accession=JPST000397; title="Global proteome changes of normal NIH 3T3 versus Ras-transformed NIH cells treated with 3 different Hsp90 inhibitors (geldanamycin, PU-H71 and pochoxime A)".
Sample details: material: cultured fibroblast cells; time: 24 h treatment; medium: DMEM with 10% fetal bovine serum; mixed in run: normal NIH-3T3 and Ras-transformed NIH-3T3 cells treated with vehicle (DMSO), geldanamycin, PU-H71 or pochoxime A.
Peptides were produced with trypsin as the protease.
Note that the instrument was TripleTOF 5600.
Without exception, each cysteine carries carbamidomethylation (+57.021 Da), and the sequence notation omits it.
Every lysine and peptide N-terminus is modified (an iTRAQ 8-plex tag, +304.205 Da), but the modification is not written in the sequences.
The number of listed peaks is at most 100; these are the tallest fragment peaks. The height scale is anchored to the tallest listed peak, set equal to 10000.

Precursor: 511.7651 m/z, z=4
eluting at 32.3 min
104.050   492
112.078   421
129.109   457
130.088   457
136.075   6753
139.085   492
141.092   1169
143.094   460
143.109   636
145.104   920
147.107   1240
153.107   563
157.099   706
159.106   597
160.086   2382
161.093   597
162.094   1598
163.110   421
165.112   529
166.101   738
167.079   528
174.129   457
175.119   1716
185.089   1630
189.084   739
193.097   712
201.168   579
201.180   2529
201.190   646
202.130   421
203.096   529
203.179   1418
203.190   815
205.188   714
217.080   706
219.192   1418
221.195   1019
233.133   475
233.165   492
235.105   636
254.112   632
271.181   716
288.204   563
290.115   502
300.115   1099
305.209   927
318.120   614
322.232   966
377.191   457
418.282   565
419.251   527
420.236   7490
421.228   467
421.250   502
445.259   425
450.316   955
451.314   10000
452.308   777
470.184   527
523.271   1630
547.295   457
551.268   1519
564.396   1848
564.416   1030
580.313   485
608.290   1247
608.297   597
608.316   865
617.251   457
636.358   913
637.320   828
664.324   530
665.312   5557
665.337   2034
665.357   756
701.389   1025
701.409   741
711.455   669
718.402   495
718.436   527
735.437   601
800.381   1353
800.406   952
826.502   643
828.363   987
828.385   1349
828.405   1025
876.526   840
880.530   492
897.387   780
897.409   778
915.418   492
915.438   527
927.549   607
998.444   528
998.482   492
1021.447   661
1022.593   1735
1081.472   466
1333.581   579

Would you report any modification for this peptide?
No, none.

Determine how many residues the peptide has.
13 residues.

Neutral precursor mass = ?
Computed: 2043.031 Da. Method: (m/z − 1.00728) × 4.

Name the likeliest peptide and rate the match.
DMGGYSTTTDFIK - secure, 99%

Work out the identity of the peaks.
y1 = 451.314, b1 = 420.236, imm Y = 136.075, b4 = 665.312, y2 = 564.396, b2 = 551.268, b5 = 828.385, cleaved tag = 305.209, a4 = 637.320, b6-H2O = 897.409, y3 = 711.455, y4 = 826.502, y5 = 927.549, b3 = 608.297, b10 = 1333.581, b7-H2O = 998.444, imm M = 104.050, b6 = 915.418, a3 = 580.313

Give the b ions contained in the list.
b1, b2, b3, b4, b5, b6 and b10.